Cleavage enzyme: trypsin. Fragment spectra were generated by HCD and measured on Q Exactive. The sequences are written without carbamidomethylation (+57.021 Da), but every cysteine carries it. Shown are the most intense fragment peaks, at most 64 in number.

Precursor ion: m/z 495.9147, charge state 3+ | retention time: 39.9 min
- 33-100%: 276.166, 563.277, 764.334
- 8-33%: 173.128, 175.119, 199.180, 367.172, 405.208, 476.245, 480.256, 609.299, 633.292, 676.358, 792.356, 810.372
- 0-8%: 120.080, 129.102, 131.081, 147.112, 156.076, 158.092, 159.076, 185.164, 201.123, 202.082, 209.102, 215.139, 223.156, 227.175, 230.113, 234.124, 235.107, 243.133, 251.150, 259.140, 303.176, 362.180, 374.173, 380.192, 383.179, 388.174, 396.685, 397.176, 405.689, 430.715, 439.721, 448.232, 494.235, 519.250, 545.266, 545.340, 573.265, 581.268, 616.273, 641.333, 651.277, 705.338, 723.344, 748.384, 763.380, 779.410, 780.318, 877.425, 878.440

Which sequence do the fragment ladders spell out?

Precursor (3+) at m/z 495.9147: neutral mass 1484.722 Da.

y-ion series, C-terminus onward, starting at 19.018 (water plus a proton):
y1 175.119: +156.101 = R
y2 276.166: +101.047 = T
y3 405.208: +129.042 = E
y4 476.245: +71.037 = A
y5 563.277: +87.032 = S
y6 676.358: +113.081 = L/I
y8 877.425: +201.067 = possibly N + S (order not shown)
From the last y ion to the intact peptide (MH+): 608.30 = residues not identified by this step

b series, reading in from the N-terminus, initial value a proton (1.007):
b2 230.113: +229.106 = possibly Q + T (order not shown)
b3 367.172: +137.059 = H
b4 480.256: +113.084 = L/I
b5 609.299: +129.043 = E
b6 723.344: +114.045 = N
b7 810.372: +87.028 = S

What the steps support is [229.106 Da]HLENSLSAETR; they leave the rest open. L stands for leucine or isoleucine, which have the same mass.

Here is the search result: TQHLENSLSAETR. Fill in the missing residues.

TQ accounts for the 229.106 gap (calc. 229.106).
Calculated mass 1484.722 Da; observed 1484.722 Da.

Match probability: 99%
What each peak is: [(131.08, "SA-CO internal"), (158.09, "y1-NH3"), (159.08, "SA internal"), (173.13, "SL-CO internal"), (175.12, "y1"), (201.12, "SL internal"), (202.08, "NS internal"), (215.14, "LE-CO internal"), (223.16, "HL-CO internal"), (230.11, "b2"), (243.13, "LE internal"), (251.15, "HL internal"), (259.14, "y2-NH3"), (276.17, "y2"), (362.18, "HLE-H2O internal"), (367.17, "b3"), (380.19, "HLE internal"), (396.69, "b7-H2O++"), (397.18, "b7-NH3++"), (405.21, "y3"), (405.69, "b7++"), (476.25, "y4"), (480.26, "b4"), (494.24, "HLEN internal"), (545.27, "y5-H2O"), (563.28, "y5"), (609.30, "b5"), (676.36, "y6"), (705.34, "b6-H2O"), (723.34, "b6"), (792.36, "b7-H2O"), (810.37, "b7"), (877.43, "y8")]